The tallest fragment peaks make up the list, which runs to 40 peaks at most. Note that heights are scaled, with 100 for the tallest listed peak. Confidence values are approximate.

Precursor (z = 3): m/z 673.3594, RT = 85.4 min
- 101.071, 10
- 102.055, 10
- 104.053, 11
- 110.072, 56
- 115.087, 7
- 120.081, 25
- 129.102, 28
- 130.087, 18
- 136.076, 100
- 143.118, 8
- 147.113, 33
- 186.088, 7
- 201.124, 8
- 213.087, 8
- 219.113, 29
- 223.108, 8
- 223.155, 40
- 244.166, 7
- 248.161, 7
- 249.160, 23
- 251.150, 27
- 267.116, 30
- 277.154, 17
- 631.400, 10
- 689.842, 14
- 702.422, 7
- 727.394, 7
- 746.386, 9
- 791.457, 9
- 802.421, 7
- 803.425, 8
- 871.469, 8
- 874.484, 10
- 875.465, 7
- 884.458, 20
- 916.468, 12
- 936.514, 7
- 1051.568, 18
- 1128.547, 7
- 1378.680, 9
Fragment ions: y1 +K (147.11), y2 +T (248.16), y13 (1378.68), y13^2+ (689.84), y14^2+ +L (746.39), y16^2+ +YL (884.46), b2 +HI (251.15), y1-H2O (129.10), y1-NH3 (130.09), y16-H2O^2+ (875.47), a2 (223.16), int(IY-CO) (249.16), int(IY) (277.15), M immonium (104.05), H immonium (110.07), Y immonium (136.08)
Sequence: HIYLLPSGRIN(+0.98)MCGLTTK, 65%; else something unlisted, 35%
Measured neutral mass: 2017.056 Da

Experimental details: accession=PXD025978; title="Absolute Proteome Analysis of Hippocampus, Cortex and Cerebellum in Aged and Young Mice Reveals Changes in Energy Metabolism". organism=Mus musculus. Recorded for this sample: strain: C57BL/10J; extract: SDS lysate, MED FASP LysC and trypsin digest. Peptides were generated by digestion with trypsin. Fragment spectra were generated by HCD and measured on Q Exactive HF.